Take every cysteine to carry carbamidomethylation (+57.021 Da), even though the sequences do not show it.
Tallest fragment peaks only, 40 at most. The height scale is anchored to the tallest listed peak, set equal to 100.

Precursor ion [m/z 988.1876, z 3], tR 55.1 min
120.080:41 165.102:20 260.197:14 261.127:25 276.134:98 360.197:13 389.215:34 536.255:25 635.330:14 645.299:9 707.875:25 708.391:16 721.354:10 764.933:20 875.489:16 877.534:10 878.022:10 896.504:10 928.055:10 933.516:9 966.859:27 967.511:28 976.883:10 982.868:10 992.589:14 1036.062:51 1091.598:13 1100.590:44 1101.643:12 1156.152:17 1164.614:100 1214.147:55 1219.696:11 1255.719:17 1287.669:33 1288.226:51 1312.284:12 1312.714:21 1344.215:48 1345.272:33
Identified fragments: y2 260.20, y13^2 707.88, y19^2 1036.06, y20^2 1100.59, y21^2 1164.61, y22^2 1214.15, y24^2 1344.22, b2 276.13, b3 389.22, b4 536.26, b5 635.33, b23^2 1287.67, y20-18^2 1091.60, precursor-64^3 966.86, internal LM(ox) 261.13, internal LM(ox)V 360.20, imm. F 120.08
Putative IDs:
1. FQLM(ox)VQESETLIIPRVETAATEAELK, 0.90
PTMs: oxidation on M4 | Elemental formula: C130H216N32O44S | Calculated mass: 2961.5369 Da | Precursor mass error: +1.4 ppm | From protein: Nesprin-2 (SYNE2, Q8WXH0) | Residues: 2846-2871 | Protein's organism: Homo sapiens | Residues the ladder does not order: F1-Q2, S8-I13, P14-A23, L25-K26

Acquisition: Sample organism: Homo sapiens. Proteolysis was carried out with trypsin. Dissociation method: HCD.